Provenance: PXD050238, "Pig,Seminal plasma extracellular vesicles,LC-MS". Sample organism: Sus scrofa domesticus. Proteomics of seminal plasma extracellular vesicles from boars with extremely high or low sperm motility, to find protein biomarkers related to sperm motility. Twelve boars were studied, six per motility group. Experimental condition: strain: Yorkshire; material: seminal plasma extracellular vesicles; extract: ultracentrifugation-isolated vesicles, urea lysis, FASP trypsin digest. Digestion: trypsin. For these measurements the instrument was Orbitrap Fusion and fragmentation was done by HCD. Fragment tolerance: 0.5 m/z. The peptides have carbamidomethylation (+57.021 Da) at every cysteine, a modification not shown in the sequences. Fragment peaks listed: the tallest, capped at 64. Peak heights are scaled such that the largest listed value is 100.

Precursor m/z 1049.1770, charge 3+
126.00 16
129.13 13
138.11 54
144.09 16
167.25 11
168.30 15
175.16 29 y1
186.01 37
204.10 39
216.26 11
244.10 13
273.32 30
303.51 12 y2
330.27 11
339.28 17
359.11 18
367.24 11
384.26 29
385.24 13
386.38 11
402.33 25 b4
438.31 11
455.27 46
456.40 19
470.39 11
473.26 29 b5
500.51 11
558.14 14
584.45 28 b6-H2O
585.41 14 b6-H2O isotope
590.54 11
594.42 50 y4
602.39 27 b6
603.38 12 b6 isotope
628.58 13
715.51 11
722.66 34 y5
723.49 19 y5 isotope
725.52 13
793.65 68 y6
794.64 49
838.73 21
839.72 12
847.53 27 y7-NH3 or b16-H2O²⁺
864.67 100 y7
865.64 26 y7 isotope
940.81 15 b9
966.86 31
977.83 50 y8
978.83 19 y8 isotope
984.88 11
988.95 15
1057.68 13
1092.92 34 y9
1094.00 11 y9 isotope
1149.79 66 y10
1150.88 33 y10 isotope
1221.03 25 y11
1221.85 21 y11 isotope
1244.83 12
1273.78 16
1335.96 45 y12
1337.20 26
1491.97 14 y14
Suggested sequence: ESGQAEPLQKEELQSGVDAGN[Deamidated]IAAQQYQR - fairly confident, 90%
Elemental formula: C131H209N39O51; Calculated mass: 3144.4960 Da; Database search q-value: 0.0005